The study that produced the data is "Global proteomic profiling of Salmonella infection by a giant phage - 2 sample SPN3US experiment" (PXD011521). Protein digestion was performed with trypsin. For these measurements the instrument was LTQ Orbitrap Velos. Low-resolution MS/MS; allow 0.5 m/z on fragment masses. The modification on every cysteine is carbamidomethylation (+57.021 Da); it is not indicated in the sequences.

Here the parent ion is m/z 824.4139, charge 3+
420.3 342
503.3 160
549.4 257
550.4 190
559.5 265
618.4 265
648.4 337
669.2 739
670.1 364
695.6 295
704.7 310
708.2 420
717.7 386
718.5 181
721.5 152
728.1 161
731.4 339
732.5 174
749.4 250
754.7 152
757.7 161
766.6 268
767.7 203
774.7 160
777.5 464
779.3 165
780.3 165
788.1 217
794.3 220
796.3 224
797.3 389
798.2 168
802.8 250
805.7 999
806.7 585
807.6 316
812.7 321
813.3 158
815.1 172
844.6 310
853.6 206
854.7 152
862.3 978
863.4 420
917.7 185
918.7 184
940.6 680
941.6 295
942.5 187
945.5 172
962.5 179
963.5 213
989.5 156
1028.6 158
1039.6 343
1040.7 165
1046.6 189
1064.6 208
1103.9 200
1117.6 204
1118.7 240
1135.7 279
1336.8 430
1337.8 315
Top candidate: EYDLDLITTAPTVVYEVETTAK (99%)
PTMs: none
Fragment assignments:
- 420.3: y4+
- 503.3: b4-H2O+
- 549.4: y5+
- 648.4: y6+
- 669.2: y12++
- 695.6: y13-H2O++
- 704.7: y13++
- 708.2: b13-H2O++
- 731.4: b6-H2O+
- 732.5: b6-H2O+ isotope
- 749.4: b6+
- 757.7: b14-H2O++
- 766.6: b14++
- 777.5: y7+
- 805.7: y15++
- 862.3: y16++
- 940.6: y8+
- 941.6: y8+ isotope
- 945.5: b8-H2O+
- 963.5: b8+
- 1039.6: y9+
- 1040.7: y9+ isotope
- 1046.6: b9-H2O+
- 1064.6: b9+
- 1117.6: b10-H2O+
- 1135.7: b10+
- 1336.8: y12+
- 1337.8: y12+ isotope